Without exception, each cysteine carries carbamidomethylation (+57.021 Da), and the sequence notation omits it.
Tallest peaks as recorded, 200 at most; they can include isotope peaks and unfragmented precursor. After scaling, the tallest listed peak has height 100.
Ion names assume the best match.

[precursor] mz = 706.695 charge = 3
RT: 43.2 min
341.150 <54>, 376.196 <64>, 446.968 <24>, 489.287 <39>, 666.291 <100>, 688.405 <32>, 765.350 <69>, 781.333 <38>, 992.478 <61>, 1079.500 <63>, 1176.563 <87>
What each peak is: 666.291 y5; 765.350 y6 +V; 992.478 y9 +GGL; 1079.500 y10 +S; 1176.563 y11 +P
Rank 1: FLDLLPENPSGGLVTW(+31.99)DGR [doubtful]

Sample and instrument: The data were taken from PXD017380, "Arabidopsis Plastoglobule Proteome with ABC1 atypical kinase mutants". The sample was obtained from Arabidopsis thaliana. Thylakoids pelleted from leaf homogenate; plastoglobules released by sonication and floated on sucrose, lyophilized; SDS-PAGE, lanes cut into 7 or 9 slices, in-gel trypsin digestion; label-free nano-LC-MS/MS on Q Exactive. Recorded for this sample: strain: Col-0; time: 2.5 weeks growth; medium: soil, 16 hour photoperiod. Digestion protease: trypsin. The instrument was Q Exactive.